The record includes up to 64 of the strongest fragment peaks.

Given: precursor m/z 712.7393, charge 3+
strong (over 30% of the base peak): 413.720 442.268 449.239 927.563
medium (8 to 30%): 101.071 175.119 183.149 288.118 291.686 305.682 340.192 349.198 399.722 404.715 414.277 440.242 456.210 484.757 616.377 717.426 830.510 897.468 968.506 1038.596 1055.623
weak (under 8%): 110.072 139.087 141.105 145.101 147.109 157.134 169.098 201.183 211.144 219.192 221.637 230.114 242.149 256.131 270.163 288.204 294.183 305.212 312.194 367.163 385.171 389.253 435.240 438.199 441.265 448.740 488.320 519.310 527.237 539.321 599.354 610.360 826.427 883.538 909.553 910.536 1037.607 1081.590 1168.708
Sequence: (+304.21)-HPASEAAIQPLTQVTLR - very high
PTMs: an iTRAQ 8-plex tag on the N-terminus
Monoisotopic mass: 2135.2006 Da
Error: -2.1 ppm
Bond coverage: 16 of 16
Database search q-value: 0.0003
From protein: Inactive tyrosine-protein kinase 7 (PTK7, A0A452FAW0)
Precursor neutral mass: 2135.196 Da
Order not shown by the fragments: none
Fragment matches: 175.119 y1 +R; 288.204 y2 +L; 389.253 y3 +T; 488.320 y4 +V; 616.377 y5 +Q; 717.426 y6 +T; 830.510 y7 +L; 927.563 y8 +P; 1055.623 y9 +Q; 1168.708 y10 +I; 442.268 b1 +(+304.21)-H; 221.637 b1^2; 539.321 b2 +P; 270.163 b2^2; 610.360 b3 +A; 305.682 b3^2; 349.198 b4^2 +S; 826.427 b5 +E; 413.720 b5^2; 897.468 b6 +A; 449.239 b6^2; 968.506 b7 +A; 484.757 b7^2; 1081.590 b8 +I; 599.354 y5-NH3; 909.553 y8-H2O; 910.536 y8-NH3; 1037.607 y9-H2O; 1038.596 y9-NH3; 519.310 y9-H2O^2; 340.192 b4-H2O^2; 404.715 b5-H2O^2; 440.242 b6-H2O^2; 414.277 a1; 169.098 internal-PA; 183.149 internal-PL-CO; 211.144 internal-PL; 230.114 internal-TQ; 242.149 internal-IQ; 256.131 internal-PAS; 288.118 internal-ASE; 385.171 internal-PASE; 456.210 internal-PASEA; 101.071 imm. Q; 110.072 imm. H; 305.212 cleaved tag

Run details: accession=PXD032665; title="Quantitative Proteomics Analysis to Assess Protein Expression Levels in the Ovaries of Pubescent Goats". Taxonomy: Capra hircus. Sample details: strain: Anhui white goat; material: ovary; itraq mix: prepubertal and pubertal ovaries. The sample was digested using trypsin. The mass spectrometer was Q Exactive HF.